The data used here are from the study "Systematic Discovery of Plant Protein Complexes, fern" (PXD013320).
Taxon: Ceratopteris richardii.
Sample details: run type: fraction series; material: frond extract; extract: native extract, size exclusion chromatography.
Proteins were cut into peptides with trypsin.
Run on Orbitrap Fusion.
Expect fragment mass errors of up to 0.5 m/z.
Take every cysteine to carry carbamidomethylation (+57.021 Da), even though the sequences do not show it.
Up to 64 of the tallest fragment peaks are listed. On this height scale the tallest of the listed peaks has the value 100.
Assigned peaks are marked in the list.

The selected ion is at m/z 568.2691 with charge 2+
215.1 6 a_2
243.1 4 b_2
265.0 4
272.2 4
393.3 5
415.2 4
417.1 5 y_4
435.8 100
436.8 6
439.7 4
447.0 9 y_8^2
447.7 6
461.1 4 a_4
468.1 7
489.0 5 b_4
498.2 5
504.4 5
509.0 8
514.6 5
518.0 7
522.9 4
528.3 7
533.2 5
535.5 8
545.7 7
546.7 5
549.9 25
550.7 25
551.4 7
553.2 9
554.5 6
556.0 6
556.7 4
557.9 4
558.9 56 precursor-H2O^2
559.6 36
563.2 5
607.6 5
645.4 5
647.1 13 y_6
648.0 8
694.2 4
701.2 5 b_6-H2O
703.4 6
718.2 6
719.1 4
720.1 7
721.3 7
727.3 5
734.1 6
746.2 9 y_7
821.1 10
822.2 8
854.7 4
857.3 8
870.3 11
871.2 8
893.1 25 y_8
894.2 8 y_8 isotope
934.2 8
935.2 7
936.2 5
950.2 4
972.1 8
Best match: IEM[Oxidation]VDDAAQK
Probability: 90%
Alternative assignments: none
Formula: C46H78N12O19S; Monoisotopic mass: 1134.5227 Da; Precursor error: +0.8 ppm; Share of listed intensity explained: 24%; Bond coverage: 4 of 9; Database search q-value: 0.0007; Source protein: Bet v I/Major latex protein domain-containing protein (KP509_01G126000, A0A8T2VKQ7); Position in protein: 71-80; Protein's organism: Ceratopteris richardii; Measured neutral mass: 1134.524 Da